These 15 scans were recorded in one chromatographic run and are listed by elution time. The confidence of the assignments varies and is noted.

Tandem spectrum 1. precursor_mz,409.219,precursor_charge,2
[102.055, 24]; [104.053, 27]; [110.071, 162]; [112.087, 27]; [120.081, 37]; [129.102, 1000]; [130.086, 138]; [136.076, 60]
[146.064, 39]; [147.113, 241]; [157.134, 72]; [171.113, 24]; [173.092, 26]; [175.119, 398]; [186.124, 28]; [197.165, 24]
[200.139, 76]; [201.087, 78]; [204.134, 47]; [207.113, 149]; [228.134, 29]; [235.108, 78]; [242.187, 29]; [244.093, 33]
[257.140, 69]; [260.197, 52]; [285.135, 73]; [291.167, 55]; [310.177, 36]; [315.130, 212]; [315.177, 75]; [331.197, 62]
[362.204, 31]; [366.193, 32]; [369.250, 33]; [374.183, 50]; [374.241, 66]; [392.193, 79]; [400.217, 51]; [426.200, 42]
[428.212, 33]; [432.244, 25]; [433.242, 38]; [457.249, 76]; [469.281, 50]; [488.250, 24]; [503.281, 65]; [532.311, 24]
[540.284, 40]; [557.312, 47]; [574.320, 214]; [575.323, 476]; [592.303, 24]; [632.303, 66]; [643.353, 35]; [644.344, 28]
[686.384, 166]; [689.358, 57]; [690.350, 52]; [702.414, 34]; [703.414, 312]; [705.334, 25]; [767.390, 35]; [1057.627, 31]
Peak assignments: immonium H = 110.071; immonium F = 120.081; y1-H2O = 129.102; y1-NH3 = 130.086; y1 = 147.113; y4-NH3 2+ = 173.092; y2-H2O = 186.124; y2 = 204.134; a2 = 257.140; b2 = 285.135; y3 = 291.167; y4 = 362.204; b3-H2O = 366.193; y5 = 433.242; y6 = 532.311
Match: HFVAASGK at M+1, 0.90
Modifications: none
Molecular formula: C37H57N11O10
Explained intensity: 34%
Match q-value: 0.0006
From protein: Uncharacterized protein (g.3613, A0A1B6EWE3)
Protein positions: 73-80

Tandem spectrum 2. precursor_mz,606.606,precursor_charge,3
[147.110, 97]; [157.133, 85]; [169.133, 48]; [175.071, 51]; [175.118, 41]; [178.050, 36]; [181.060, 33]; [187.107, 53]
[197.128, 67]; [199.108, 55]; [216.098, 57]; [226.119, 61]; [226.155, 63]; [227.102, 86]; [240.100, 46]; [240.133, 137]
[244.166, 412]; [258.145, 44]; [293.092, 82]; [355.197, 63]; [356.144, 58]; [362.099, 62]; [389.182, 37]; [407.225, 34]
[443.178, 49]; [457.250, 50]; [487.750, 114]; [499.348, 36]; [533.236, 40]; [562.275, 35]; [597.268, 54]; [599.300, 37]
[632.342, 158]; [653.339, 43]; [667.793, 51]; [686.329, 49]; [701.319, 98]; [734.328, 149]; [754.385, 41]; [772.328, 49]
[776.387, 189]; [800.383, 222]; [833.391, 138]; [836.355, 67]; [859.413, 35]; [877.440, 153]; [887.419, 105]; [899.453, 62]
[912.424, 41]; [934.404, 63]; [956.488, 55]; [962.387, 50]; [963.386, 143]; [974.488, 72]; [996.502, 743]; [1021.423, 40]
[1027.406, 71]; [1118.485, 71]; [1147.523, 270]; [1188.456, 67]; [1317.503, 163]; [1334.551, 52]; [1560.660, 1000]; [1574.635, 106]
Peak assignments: y1 = 147.110; y3 2+ = 187.107; y2-H2O = 226.155; b2-H2O = 240.133; y2 = 244.166; b2 = 258.145; b3 = 355.197; int. EPE = 356.144; int. PEES = 443.178; y5 = 599.300; y12 2+ = 667.793; y6 = 686.329; y14-NH3 2+ = 772.328; b15 2+ = 836.355; y8 = 934.404; y9 = 1021.423; y10 = 1118.485; y12 = 1334.551; y14 = 1560.660; b14 = 1574.635
Match: KEPEESPSPESPEEPK with a sodium ion in place of a proton (+21.982 Da) (unlocalised), 0.90
From protein: Uncharacterized protein (g.16097, A0A1B6G5A7)
Protein positions: 42-57

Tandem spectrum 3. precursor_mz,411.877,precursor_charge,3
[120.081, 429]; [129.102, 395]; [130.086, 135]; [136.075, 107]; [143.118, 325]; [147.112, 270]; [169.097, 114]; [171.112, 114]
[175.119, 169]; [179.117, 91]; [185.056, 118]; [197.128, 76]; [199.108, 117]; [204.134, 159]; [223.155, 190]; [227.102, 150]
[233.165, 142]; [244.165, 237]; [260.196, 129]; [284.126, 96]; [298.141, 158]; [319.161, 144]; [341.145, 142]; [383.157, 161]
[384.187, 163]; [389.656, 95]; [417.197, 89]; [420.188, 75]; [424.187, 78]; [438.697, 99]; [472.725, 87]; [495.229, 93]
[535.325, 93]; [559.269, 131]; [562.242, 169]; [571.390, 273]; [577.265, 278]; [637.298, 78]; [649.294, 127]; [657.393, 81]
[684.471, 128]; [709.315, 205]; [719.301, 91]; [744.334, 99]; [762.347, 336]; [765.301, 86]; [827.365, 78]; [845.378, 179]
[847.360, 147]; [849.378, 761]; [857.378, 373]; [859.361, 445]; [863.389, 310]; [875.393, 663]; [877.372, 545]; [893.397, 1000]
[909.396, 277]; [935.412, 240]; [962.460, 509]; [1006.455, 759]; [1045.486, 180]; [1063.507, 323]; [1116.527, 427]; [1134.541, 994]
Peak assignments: y1-H2O = 129.102; y1-NH3 = 130.086; a2 = 143.118; y1 = 147.112; b2 = 171.112; y2 = 244.165; y10-NH3 2+ = 495.229; b8 = 719.301; a10 = 849.378; b10-H2O = 859.361; y9-H2O = 875.393; b10 = 877.372; y9 = 893.397; y11-H2O = 1045.486; y11 = 1063.507; y12-H2O = 1116.527; y12 = 1134.541
Match: VAGIPEGGASLPK and a calcium ion in place of two protons (+37.947 Da), position not fixed by the fragments, 0.90
From protein: MICOS complex subunit MIC60 (g.36587, A0A1B6FPY3)
Protein positions: 190-202

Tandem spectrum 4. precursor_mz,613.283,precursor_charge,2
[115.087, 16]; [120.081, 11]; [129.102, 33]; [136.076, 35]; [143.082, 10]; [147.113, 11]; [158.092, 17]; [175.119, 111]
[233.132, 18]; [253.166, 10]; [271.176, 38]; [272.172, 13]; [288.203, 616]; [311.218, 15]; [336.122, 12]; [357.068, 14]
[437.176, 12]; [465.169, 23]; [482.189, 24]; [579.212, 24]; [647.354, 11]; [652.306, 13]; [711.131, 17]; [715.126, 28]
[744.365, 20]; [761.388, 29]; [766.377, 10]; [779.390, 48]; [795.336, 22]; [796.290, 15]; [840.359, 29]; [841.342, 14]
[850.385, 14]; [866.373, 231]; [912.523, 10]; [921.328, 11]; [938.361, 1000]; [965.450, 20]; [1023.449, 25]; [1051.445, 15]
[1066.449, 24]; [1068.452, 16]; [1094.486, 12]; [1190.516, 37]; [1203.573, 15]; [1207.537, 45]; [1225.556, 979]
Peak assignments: a2 = 115.087; immonium F = 120.081; b2 = 143.082; y1-NH3 = 158.092; y1 = 175.119; y2-NH3 = 271.176; y2 = 288.203; a5 = 437.176; b5 = 465.169; b6 = 579.212; y5 = 647.354; y6-NH3 = 744.365; y6 = 761.388; b9-NH3 = 921.328; b9 = 938.361; a10 = 1023.449; b10 = 1051.445; y9-NH3 = 1066.449; prec = 1225.556
Match: AAGNENPFDLR + a sodium ion in place of a proton (+21.982 Da) (site open), 0.90
From protein: Cytochrome c oxidase subunit 5B, mitochondrial (g.915, A0A1B6F9C3)
Protein positions: 47-57

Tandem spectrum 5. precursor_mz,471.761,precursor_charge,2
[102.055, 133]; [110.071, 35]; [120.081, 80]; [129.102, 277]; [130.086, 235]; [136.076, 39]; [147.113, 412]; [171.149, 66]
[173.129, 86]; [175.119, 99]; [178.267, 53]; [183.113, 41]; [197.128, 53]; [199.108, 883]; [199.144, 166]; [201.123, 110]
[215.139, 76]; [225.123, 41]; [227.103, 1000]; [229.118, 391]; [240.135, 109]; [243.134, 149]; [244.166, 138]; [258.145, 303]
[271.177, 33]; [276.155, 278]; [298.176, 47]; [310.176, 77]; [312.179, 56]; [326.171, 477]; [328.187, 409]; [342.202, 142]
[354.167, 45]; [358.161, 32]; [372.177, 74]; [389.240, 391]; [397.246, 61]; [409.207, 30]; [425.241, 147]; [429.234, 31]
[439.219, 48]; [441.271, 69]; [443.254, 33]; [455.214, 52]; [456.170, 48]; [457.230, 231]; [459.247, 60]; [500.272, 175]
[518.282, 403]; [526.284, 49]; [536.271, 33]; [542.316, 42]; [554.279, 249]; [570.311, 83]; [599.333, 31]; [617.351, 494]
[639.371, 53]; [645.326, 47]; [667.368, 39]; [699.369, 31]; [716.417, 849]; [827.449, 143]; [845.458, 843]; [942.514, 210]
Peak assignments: immonium E = 102.055; y1-H2O = 129.102; y1-NH3 = 130.086; y1 = 147.113; int. VV-CO = 171.149; a2 = 199.108; int. VV = 199.144; int. EV-CO = 201.123; int. EL-CO = 215.139; int. EL-H2O = 225.123; b2 = 227.103; int. EV = 229.118; int. EL = 243.134; y2-H2O = 258.145; y2 = 276.155; a3 = 298.176; int. EVV-H2O = 310.176; b3 = 326.171; int. EVV = 328.187; int. VEL = 342.202; int. ELE-H2O = 354.167; int. ELE = 372.177; y3 = 389.240; a4 = 397.246; b4 = 425.241; int. VVEL = 441.271; int. EVVE = 457.230; y4-H2O = 500.272; y4 = 518.282; a5 = 526.284; b5-H2O = 536.271; b5 = 554.279; y5 = 617.351; a6 = 639.371; b6 = 667.368; y6 = 716.417; y7-H2O = 827.449; y7 = 845.458; prec = 942.514
Match: PEVVELEK, 0.99
Modifications: none
Molecular formula: C42H71N9O15
Explained intensity: 88%
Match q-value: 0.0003
Peptide ends: one end was not made by the enzyme

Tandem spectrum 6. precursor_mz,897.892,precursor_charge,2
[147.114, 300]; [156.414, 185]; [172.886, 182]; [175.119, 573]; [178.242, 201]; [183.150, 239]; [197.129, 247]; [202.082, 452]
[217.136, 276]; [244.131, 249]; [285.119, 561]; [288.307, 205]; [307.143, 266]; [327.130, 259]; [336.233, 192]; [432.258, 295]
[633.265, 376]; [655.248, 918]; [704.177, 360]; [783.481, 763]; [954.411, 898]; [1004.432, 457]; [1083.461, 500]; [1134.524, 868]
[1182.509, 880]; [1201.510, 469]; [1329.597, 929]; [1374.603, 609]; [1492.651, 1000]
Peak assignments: y1 = 147.114; b2 = 202.082; b3-H2O = 285.119; y2 = 307.143; y5 = 655.248; y7 = 954.411; y8 = 1083.461; y9 = 1182.509; y10 = 1329.597; b11 = 1374.603; y11 = 1492.651
Match: NSTYFVEWIPDNC(+57.02)K with a sodium ion in place of a proton (+21.982 Da); the site is not settled, 0.90
From protein: Tubulin beta chain (g.28965, A0A1B6FQ04)
Protein positions: 337-350

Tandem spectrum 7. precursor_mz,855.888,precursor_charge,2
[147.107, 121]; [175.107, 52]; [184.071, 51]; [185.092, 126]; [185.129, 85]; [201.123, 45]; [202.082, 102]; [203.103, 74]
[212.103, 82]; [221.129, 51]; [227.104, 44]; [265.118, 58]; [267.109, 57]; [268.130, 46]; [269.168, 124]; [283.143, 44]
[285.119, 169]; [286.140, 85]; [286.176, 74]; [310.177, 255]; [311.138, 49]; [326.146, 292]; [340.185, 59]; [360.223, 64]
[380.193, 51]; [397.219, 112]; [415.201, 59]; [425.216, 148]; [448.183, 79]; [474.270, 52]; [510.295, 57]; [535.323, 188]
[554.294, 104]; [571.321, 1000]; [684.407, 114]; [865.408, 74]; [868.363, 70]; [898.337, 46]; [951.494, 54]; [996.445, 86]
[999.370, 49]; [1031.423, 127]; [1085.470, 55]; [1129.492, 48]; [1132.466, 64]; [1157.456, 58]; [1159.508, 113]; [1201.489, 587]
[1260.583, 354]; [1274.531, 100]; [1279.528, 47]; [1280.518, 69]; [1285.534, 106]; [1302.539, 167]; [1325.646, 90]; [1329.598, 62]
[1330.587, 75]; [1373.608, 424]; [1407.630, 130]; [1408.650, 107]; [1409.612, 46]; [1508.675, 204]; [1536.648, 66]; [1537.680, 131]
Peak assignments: a2 = 175.107; b2-H2O = 185.092; b2 = 203.103; b3-H2O = 286.140; y2 = 310.177; y4 = 510.295; y7 = 865.408; y8 = 996.445; y9 = 1159.508; b10 = 1201.489; b11 = 1302.539; y11 = 1407.630; y12 = 1508.675
Match: TTTFTYMAFDTVYK + a sodium ion in place of a proton (+21.982 Da) (site open), 0.90
From protein: Mitochondrial fission process protein 1 (g.19534, A0A1B6EPE1)
Protein positions: 39-52

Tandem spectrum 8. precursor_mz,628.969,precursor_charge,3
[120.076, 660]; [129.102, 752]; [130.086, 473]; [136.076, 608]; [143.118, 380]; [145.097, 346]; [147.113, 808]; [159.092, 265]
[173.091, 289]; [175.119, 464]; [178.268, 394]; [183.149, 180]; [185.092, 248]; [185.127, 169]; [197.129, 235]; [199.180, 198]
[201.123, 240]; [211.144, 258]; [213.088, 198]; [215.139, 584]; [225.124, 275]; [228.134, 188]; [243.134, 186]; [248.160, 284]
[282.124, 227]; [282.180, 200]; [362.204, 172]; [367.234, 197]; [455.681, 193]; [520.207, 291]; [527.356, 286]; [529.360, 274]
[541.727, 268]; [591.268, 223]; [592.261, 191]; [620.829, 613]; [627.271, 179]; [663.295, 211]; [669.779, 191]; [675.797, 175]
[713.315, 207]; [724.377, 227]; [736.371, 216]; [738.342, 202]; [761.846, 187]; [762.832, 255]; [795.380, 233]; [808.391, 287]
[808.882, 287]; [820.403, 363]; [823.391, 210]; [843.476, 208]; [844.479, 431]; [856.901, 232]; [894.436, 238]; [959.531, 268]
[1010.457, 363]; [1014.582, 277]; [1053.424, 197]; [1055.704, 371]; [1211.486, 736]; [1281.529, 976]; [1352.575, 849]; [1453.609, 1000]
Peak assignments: y1-H2O = 129.102; y1-NH3 = 130.086; a2 = 145.097; y1 = 147.113; b2 = 173.091; y2 = 248.160; y10 2+ = 591.268; y15 2+ = 856.901; b11 = 1211.486; b13 = 1453.609
Match: ATPSVTFPQDELEALTK with a calcium ion in place of two protons (+37.947 Da) (unlocalised), 0.40; alternatively something unlisted, 0.60

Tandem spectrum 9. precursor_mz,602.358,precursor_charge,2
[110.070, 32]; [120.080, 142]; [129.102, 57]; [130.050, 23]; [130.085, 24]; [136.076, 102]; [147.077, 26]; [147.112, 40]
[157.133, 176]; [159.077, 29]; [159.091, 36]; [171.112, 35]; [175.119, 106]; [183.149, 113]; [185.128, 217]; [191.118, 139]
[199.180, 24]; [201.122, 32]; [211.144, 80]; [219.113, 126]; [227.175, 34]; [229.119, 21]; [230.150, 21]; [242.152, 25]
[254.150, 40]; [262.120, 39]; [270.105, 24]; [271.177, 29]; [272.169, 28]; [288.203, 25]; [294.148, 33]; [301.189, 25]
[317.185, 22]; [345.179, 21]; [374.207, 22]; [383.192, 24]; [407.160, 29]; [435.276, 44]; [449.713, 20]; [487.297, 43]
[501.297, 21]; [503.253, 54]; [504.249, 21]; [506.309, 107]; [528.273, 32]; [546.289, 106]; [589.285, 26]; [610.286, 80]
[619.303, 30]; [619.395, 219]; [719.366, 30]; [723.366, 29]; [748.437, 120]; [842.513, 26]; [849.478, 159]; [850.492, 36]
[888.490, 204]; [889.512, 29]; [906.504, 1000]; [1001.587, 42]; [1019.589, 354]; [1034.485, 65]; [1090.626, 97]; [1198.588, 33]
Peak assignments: immonium F = 120.080; a2 = 157.133; int. GT = 159.077; int. IG = 171.112; y1 = 175.119; b2 = 185.128; int. AF-CO = 191.118; int. AF = 219.113; int. AIG = 242.152; y2-NH3 = 271.177; y2 = 288.203; y3 = 435.276; y9-H2O 2+ = 501.297; y4 = 506.309; y5 = 619.395; y6 = 748.437; y7 = 849.478; y8-H2O = 888.490; y8 = 906.504; y9-H2O = 1001.587; y9 = 1019.589; y10 = 1090.626
Match: LAIGTELAFLR, 0.99
Modifications: none
Molecular formula: C56H94N14O15
Explained intensity: 68%
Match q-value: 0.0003
From protein: Uncharacterized protein (g.16397, A0A1B6FN05)
Protein positions: 166-176
Peptide ends: one end was not made by the enzyme

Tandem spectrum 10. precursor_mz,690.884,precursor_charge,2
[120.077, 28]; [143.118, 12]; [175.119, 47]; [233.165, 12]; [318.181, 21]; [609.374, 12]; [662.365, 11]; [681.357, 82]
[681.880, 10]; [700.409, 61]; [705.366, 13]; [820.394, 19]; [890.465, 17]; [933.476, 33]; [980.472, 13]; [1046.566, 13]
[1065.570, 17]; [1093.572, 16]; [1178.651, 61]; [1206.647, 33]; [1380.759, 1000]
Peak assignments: a2 = 143.118; y1 = 175.119; b3 = 318.181; b6 = 681.357; prec-H2O 2+ = 681.880; y6 = 700.409; y7-NH3 = 820.394; y8-NH3 = 933.476; b9 = 980.472; y9-NH3 = 1046.566; a10 = 1065.570; b10 = 1093.572; a11 = 1178.651; b11 = 1206.647; prec = 1380.759
Match: GLFIIDGNQILR plus a sodium ion in place of a proton (+21.982 Da), site not determined, 0.90
From protein: thioredoxin-dependent peroxiredoxin (g.25768, A0A1B6GXQ1)
Protein positions: 170-181

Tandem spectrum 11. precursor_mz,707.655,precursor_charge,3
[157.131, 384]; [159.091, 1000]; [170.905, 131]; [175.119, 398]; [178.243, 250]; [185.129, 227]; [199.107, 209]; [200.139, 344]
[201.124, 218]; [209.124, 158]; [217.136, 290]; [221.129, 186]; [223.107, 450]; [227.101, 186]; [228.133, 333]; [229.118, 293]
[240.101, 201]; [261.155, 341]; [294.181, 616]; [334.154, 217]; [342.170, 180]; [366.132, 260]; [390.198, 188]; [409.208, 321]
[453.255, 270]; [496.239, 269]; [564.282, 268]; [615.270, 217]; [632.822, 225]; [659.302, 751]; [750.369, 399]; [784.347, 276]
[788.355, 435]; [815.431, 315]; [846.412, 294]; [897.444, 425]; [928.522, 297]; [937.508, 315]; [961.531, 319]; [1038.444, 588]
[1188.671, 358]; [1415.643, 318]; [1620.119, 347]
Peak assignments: a2 = 157.131; immonium W = 159.091; b2 = 185.129; y2 = 294.181; int. WF = 334.154; int. YSD = 366.132; y3 = 409.208; y4 = 496.239; b5 = 564.282; y5 = 659.302; b6 = 750.369; y6 = 788.355; b7 = 897.444; y8 = 1038.444
Match: AIGH(+57.02)QWFWSYEYSDFK, 0.65; alternatively something unlisted, 0.35

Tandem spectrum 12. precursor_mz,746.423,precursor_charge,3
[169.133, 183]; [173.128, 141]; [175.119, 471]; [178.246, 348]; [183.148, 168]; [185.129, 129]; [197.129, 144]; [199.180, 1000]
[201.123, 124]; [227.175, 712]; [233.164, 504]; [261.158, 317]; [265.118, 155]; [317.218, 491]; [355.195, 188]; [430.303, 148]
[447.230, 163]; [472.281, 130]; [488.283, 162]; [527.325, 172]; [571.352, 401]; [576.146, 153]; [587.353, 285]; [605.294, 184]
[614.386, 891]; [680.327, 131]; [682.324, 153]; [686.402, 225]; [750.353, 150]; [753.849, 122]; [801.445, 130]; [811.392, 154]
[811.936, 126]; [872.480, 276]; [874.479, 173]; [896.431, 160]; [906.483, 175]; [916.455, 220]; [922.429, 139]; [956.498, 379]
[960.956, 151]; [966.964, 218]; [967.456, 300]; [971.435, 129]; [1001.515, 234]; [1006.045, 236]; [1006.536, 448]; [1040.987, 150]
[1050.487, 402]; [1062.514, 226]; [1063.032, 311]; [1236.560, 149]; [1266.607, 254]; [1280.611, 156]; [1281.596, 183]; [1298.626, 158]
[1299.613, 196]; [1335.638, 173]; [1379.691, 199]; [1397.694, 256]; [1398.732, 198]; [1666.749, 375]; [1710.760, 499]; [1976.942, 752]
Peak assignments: a2 = 199.180; b2 = 227.175; y3 = 317.218; int. PSIG = 355.195; y4 = 430.303; y6 = 614.386; y14 2+ = 811.936; y17 2+ = 956.498; y18 2+ = 1006.045
Match: ILVTSTDVIH(+57.02)SWTIPSIGIK, 0.35; alternatively something unlisted, 0.65

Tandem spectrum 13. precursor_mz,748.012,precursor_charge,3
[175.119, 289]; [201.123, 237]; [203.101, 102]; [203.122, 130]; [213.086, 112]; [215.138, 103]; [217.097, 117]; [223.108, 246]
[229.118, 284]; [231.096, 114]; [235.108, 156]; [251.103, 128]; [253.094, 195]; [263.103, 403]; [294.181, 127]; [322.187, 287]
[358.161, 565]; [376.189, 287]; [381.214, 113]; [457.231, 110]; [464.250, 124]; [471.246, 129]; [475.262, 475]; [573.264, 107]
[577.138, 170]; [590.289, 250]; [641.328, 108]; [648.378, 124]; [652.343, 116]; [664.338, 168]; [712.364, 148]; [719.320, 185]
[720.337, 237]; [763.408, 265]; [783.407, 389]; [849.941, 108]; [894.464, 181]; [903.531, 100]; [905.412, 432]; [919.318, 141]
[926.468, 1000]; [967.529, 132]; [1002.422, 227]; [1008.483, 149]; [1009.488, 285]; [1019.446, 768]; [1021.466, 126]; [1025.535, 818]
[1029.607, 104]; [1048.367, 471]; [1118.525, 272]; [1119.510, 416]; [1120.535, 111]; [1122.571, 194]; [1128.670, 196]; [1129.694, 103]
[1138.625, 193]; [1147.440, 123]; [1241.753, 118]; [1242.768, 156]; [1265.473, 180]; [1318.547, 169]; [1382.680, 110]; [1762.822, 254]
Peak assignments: a2 = 223.108; b2 = 251.103; y2 = 294.181; y3 = 381.214; y4-CH4SO = 464.250; y9-H2O 2+ = 475.262; y5 = 641.328; y6 = 712.364; y7 = 783.407; y9-CH4SO = 903.531; y9 = 967.529; b9 = 1048.367; b10 = 1147.440
Match: YSTEVDSDEVQALAALM(+15.99)SFK and a sodium ion in place of a proton (+21.982 Da), position not fixed by the fragments, 0.90
From protein: Glutamate dehydrogenase (g.30546, A0A1B6F7Z4)
Protein positions: 137-156

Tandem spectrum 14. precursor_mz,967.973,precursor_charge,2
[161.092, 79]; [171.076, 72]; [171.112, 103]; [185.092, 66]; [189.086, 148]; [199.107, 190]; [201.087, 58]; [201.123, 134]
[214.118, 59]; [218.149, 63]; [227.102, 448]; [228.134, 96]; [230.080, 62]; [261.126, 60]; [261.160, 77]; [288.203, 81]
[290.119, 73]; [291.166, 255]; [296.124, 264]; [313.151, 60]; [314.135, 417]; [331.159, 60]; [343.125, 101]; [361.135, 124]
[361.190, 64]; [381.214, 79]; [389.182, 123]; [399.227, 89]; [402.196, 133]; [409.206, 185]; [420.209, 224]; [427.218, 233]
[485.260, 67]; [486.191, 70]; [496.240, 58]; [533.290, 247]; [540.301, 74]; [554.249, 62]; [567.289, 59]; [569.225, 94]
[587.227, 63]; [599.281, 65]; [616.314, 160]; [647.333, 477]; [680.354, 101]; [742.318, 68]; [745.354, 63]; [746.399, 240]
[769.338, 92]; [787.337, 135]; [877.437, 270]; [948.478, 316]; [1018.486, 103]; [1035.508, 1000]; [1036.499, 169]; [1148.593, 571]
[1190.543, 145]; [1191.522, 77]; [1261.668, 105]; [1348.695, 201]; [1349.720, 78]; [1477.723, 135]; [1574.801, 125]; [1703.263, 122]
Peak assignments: a2 = 161.092; b2-H2O = 171.076; b2 = 189.086; y3 = 261.160; int. PES-H2O = 296.124; int. PES = 314.135; b4-H2O = 343.125; b4 = 361.135; int. PESL = 427.218; int. PESLI = 540.301; b6-H2O = 569.225; b6 = 587.227; b8-H2O = 769.338; b8 = 787.337; y8 = 877.437; y9 = 948.478; y10-NH3 = 1018.486; y10 = 1035.508; y11 = 1148.593; y12 = 1261.668; y13 = 1348.695; y14 = 1477.723; y15 = 1574.801
Match: STGDPESLISAM(+15.99)VNLE(+14.02)GGK, 0.75; alternatively something unlisted, 0.25

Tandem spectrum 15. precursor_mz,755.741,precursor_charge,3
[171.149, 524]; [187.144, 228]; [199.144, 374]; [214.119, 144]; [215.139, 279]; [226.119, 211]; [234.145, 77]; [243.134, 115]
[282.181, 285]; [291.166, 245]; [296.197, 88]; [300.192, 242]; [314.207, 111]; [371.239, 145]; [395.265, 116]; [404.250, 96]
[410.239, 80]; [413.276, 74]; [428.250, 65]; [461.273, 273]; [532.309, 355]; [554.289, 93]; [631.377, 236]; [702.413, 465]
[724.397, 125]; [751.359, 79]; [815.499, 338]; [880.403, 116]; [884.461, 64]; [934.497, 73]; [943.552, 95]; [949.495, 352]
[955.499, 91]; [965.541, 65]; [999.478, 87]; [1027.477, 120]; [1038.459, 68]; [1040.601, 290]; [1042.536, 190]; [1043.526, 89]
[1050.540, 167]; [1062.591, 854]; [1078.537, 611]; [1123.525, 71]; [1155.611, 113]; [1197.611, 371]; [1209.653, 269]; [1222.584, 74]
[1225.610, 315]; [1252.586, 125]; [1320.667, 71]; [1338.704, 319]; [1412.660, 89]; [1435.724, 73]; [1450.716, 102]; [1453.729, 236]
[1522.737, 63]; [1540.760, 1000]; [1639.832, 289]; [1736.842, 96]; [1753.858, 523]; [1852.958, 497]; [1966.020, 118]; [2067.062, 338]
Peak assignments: a2 = 171.149; int. TL-CO = 187.144; b2 = 199.144; int. VN = 214.119; int. TL = 215.139; int. PQ = 226.119; y2 = 234.145; b3-H2O = 282.181; y3 = 291.166; int. VTL-H2O = 296.197; b3 = 300.192; int. VTL = 314.207; b4-H2O = 395.265; y4 = 404.250; int. PQIA = 410.239; b4 = 413.276; int. TLVN = 428.250; y5 = 461.273; y6 = 532.309; y7 = 631.377; y8 = 702.413; y9 = 815.499; y10 = 943.552; b9 = 949.495; y11 = 1040.601; a10 = 1050.540; b10 = 1078.537; a11 = 1197.611; b11 = 1225.610; y14-H2O = 1435.724; b13 = 1450.716; y14 = 1453.729; y15-H2O = 1522.737; y15 = 1540.760; y16 = 1639.832; y17-NH3 = 1736.842; y17 = 1753.858; y18 = 1852.958; y19 = 1966.020; y20 = 2067.062
Match: VVTLVNVSDEFPQIAVAGLGSK, carrying a sodium ion in place of a proton (+21.982 Da) at an undetermined site, 0.90
From protein: Cytosol aminopeptidase (g.23098, A0A1B6G7K8)
Protein positions: 78-99

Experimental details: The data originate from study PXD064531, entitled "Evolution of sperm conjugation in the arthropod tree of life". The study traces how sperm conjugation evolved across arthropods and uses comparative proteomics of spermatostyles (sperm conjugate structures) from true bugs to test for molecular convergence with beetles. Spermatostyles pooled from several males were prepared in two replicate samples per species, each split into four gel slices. Sample details: organism: Cuerna striata; material: spermatostyles (pooled from several males); extract: SDS-PAGE gel slice, in-gel tryptic digest; fraction: gel slice 3. Proteolysis was carried out with trypsin. Instrument for these spectra: Orbitrap Fusion Lumos.